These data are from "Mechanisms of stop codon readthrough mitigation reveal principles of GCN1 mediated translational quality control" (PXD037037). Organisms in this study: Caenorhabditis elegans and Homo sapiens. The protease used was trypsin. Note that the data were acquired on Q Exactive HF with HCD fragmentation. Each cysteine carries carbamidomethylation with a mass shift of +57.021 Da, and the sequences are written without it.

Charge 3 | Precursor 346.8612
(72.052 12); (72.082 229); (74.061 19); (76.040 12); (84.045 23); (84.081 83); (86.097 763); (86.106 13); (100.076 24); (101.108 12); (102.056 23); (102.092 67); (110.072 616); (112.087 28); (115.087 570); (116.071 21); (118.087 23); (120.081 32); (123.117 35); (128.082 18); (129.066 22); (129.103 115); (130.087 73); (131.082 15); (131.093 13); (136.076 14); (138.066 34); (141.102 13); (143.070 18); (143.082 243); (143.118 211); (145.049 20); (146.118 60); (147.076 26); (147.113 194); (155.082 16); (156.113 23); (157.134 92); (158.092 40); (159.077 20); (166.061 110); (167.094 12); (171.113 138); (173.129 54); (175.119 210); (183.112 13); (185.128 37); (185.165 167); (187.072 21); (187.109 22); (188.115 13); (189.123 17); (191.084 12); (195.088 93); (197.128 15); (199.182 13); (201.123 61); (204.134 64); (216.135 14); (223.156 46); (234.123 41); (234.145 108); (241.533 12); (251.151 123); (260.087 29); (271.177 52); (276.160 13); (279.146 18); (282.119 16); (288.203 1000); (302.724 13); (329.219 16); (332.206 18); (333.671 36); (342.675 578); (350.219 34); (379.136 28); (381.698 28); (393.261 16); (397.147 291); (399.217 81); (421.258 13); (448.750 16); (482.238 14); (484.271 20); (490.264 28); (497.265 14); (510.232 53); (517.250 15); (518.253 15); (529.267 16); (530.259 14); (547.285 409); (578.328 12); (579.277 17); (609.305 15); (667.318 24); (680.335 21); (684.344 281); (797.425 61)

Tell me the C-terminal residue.
R, arginine.

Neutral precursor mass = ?
1037.562 Da, i.e. (m/z − 1.00728) × 3.

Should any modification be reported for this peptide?
The answer is no.

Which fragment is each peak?
| m/z | ion |
|---|---|
| 175.12 | y1 +R |
| 288.20 | y2 +L |
| 490.26 | y4 +SD |
| 547.29 | y5 +G |
| 684.34 | y6 +H |
| 342.68 | y6++ |
| 797.43 | y7 +I |
| 399.22 | y7++ |
| 448.75 | y8++ +V |
| 484.27 | y9++ +A |
| 143.08 | b2 +AA |
| 158.09 | y1-NH3 |
| 271.18 | y2-NH3 |
| 530.26 | y5-NH3 |
| 667.32 | y6-NH3 |
| 333.67 | y6-H2O++ |
| 115.09 | a2 |
| 143.12 | internal AV-CO |
| 167.09 | internal HG-CO |
| 171.11 | internal AV |
| 195.09 | internal HG |
| 223.16 | internal IH-CO |
| 251.15 | internal IH |
| 260.09 | internal GSD |
| 282.12 | internal HGS |
| 350.22 | internal VIH |
| 397.15 | internal HGSD |
| 421.26 | internal AVIH |
| 72.08 | imm V |
| 86.10 | imm L/I |
| 110.07 | imm H |
| 112.09 | imm R-NH3 |

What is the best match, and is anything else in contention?
AAVIHGSDLR (99%)

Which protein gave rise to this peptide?
Sodium/potassium-transporting ATPase subunit alpha (eat-6, Q27461, Caenorhabditis elegans), residues 635 to 644.

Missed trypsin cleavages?
None present.

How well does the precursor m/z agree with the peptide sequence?
m/z calculated: 346.8612. Resulting error: 0.0 ppm.